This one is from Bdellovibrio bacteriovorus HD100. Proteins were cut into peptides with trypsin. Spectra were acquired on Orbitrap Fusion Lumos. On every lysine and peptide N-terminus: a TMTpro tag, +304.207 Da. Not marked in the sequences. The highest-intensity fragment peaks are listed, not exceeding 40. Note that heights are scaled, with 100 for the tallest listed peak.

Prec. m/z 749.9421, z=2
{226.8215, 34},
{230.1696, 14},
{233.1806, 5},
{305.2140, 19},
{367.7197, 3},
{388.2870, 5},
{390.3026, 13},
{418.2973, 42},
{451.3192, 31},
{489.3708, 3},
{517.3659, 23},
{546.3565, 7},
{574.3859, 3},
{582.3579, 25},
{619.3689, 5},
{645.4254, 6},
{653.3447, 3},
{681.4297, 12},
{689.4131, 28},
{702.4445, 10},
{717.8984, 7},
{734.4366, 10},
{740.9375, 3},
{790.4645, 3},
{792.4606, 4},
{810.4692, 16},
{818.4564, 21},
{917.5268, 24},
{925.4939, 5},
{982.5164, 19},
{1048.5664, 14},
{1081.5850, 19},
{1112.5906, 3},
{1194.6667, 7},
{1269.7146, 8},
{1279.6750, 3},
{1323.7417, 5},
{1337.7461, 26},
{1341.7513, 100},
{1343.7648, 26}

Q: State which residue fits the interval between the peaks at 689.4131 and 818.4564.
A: The match is glutamate (E): gap 129.0433, residue mass 129.0426.

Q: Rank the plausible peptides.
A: LVGDEVMK (99%)

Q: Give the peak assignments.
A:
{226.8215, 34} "unassigned",
{230.1696, 14} "unassigned",
{233.1806, 5} "unassigned",
{305.2140, 19} "whole tag",
{367.7197, 3} "unassigned",
{388.2870, 5} "unassigned",
{390.3026, 13} "a1",
{418.2973, 42} "b1",
{451.3192, 31} "y1",
{489.3708, 3} "a2",
{517.3659, 23} "b2",
{546.3565, 7} "unassigned",
{574.3859, 3} "b3",
{582.3579, 25} "y2",
{619.3689, 5} "unassigned",
{645.4254, 6} "unassigned",
{653.3447, 3} "unassigned",
{681.4297, 12} "y3",
{689.4131, 28} "b4",
{702.4445, 10} "unassigned",
{717.8984, 7} "unassigned",
{734.4366, 10} "unassigned",
{740.9375, 3} "p-H2O^2",
{790.4645, 3} "a5",
{792.4606, 4} "y4-H2O",
{810.4692, 16} "y4",
{818.4564, 21} "b5",
{917.5268, 24} "b6",
{925.4939, 5} "y5",
{982.5164, 19} "y6",
{1048.5664, 14} "b7",
{1081.5850, 19} "y7",
{1112.5906, 3} "unassigned",
{1194.6667, 7} "unassigned",
{1269.7146, 8} "unassigned",
{1279.6750, 3} "unassigned",
{1323.7417, 5} "unassigned",
{1337.7461, 26} "unassigned",
{1341.7513, 100} "unassigned",
{1343.7648, 26} "unassigned"

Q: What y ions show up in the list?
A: y1, y2, y3, y4, y5, y6 and y7.

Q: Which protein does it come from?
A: THIF family protein (Bd2354, Q6MKN4), residues 21 to 28.